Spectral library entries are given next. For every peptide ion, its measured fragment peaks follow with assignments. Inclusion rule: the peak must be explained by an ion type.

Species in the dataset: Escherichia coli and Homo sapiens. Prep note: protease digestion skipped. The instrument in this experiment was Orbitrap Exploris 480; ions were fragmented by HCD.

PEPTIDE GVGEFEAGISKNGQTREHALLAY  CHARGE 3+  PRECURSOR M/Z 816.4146
peak 110.071 9 imm H
peak 120.081 16 imm F
peak 129.102 100 a2
peak 136.076 25 imm Y
peak 157.097 20 b2
peak 182.081 22 y1
peak 185.129 9 int. AL
peak 187.072 17 int. GE
peak 214.119 14 b3
peak 253.119 15 y2
peak 315.168 8 a4
peak 343.160 8 b4
peak 879.468 10 y16++
peak 914.987 12 y17++
peak 949.471 9 b18++
peak 970.989 7 y18-NH3++
peak 979.508 10 y18++
peak 984.981 16 b19++
peak 1041.528 18 b20++
peak 1053.048 14 y19++
peak 1098.068 9 b21++
peak 1146.081 14 y21++
Estimated probability: 99%

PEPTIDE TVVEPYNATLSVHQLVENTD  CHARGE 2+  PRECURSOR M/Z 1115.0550
peak 136.076 9 imm Y
peak 173.129 68 a2
peak 201.124 100 b2
peak 216.098 9 int. NT
peak 229.119 24 int. VE
peak 233.129 13 int. PY-CO
peak 235.092 9 y2
peak 261.123 9 int. PY
peak 300.192 43 b3
peak 331.125 7 y3-H2O
peak 349.136 6 y3
peak 375.167 16 int. PYN
peak 401.240 6 a4
peak 429.236 17 b4
peak 446.204 10 int. PYNA
peak 478.179 6 y4
peak 547.252 6 int. PYNAT
peak 892.434 9 y16-NH3++
peak 900.944 7 y16++
peak 955.450 22 y8
peak 1124.526 7 y10-NH3
peak 1141.548 17 y10
peak 1254.629 9 y11
peak 1338.659 6 y12-NH3
peak 1355.688 15 y12
peak 1426.719 11 y13
peak 1540.764 14 y14
peak 1800.889 30 y16
Estimated probability: 99%